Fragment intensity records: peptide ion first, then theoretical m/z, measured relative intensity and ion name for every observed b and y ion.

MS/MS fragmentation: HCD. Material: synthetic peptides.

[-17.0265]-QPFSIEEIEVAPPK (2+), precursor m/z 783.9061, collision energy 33
147.113,4 = y1+; 209.092,7 = b2+; 244.166,14 = y2+; 341.218,100 = y3+; 356.160,2 = b3+; 412.255,18 = y4+; 443.193,16 = b4+; 511.324,3 = y5+; 556.277,7 = b5+; 640.366,8 = y6+;
685.319,8 = b6+; 753.451,9 = y7+; 814.362,8 = b7+; 882.493,10 = y8+; 927.446,3 = b8+; 1011.536,38 = y9+; 1124.620,6 = y10+; 1211.652,4 = y11+

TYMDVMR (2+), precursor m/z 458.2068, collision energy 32
175.119,17 = y1+; 265.118,12 = b2+; 306.159,4 = y2+; 405.228,35 = y3+; 520.255,30 = y4+; 651.295,100 = y5+; 814.359,10 = y6+

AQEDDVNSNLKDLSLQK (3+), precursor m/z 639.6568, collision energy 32
147.113,27 = y1+; 200.103,100 = b2+; 275.171,21 = y2+; 329.146,12 = b3+; 388.255,13 = y3+; 416.250,4 = y7++; 444.173,3 = b4+; 472.792,3 = y8++; 475.287,25 = y4+; 529.814,4 = y9++;
559.199,1 = b5+; 573.330,20 = y10++; 588.372,25 = y5+; 630.351,51 = y11++; 679.886,39 = y12++; 703.398,32 = y6+; 737.399,31 = y13++; 794.912,48 = y14++; 831.493,26 = y7+; 859.434,93 = y15++;
923.463,1 = y16++; 944.578,12 = y8+; 1058.620,10 = y9+; 1145.652,17 = y10+; 1259.695,19 = y11+; 1358.764,2 = y12+

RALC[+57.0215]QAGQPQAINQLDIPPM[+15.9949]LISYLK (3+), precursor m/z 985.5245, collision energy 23
147.113,3 = y1+; 260.197,3 = y2+; 341.230,3 = b3+; 510.292,11 = y4+; 539.304,48 = y9++; 555.777,7 = b10++; 591.296,23 = b11++; 629.319,3 = b5+; 647.838,10 = b12++; 700.356,7 = b6+;
704.859,5 = b13++; 757.377,3 = b7+; 768.889,25 = b14++; 825.431,20 = b15++; 882.944,28 = b16++; 885.436,52 = b8+; 939.486,20 = b17++; 1035.569,8 = y18++; 1077.601,100 = y9+; 1110.547,10 = b10+;
1181.584,10 = b11+; 1190.685,10 = y10+; 1294.668,18 = b12+; 1305.712,23 = y11+; 1408.711,5 = b13+; 1418.796,10 = y12+; 1546.855,2 = y13+; 1660.898,5 = y14+; 1764.881,2 = b16+; 1877.965,7 = b17+

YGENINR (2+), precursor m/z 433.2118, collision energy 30
175.119,12 = y1+; 221.092,23 = b2+; 289.162,18 = y2+; 350.135,5 = b3+; 402.246,15 = y3+; 516.289,36 = y4+; 645.331,26 = y5+; 702.353,100 = y6+

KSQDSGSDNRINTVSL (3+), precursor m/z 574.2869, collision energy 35
132.102,61 = y1+; 216.134,6 = b2+; 219.134,100 = y2+; 344.193,2 = b3+; 459.220,11 = b4+; 538.242,11 = b10++; 546.252,2 = b5+; 594.784,9 = b11++; 603.273,3 = b6+; 651.805,40 = b12++;
689.334,5 = y13++; 702.329,54 = b13++; 751.863,19 = b14++; 795.379,11 = b15++; 805.332,8 = b8+

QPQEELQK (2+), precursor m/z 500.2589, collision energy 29
147.113,100 = y1+; 275.171,28 = y2+; 388.255,29 = y3+; 436.230,10 = y7++; 517.298,37 = y4+; 646.341,48 = y5+; 774.399,32 = y6+; 853.405,6 = b7+

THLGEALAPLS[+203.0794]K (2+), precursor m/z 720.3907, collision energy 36
147.113,5 = y1+; 239.114,100 = b2+; 352.198,40 = b3+; 397.214,4 = b8++; 409.219,4 = b4+; 538.262,11 = b5+; 609.299,21 = b6+; 647.361,1 = y4+; 722.383,27 = b7+; 793.420,50 = b8+;
890.473,2 = b9+; 1003.557,4 = b10+

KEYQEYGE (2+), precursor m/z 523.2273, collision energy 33
148.060,65 = y1+; 205.082,100 = y2+; 258.145,7 = b2+; 275.137,1 = b4++; 339.658,4 = b5++; 368.145,17 = y3+; 421.208,10 = b3+; 497.188,2 = y4+; 549.267,13 = b4+; 678.309,50 = b5+;
841.373,23 = b6+; 898.394,14 = b7+

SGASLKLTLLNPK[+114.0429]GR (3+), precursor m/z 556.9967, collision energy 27
145.061,7 = b2+; 175.119,1 = y1+; 216.098,6 = b3+; 232.140,6 = y2+; 286.169,48 = y4++; 303.130,3 = b4+; 343.191,14 = y5++; 379.724,2 = b8++; 399.733,4 = y6++; 416.214,3 = b5+;
436.266,5 = b9++; 474.278,6 = y3+; 492.808,4 = b10++; 544.309,2 = b6+; 549.830,3 = b11++; 571.331,100 = y4+; 627.388,5 = y10++; 657.393,6 = b7+; 683.930,3 = y11++; 685.374,48 = y5+;
727.446,12 = y12++; 758.441,17 = b8+; 762.965,6 = y13++; 791.475,3 = y14++; 798.458,10 = y6+; 871.525,41 = b9+; 911.542,1 = y7+; 984.609,17 = b10+; 1012.590,2 = y8+; 1098.652,6 = b11+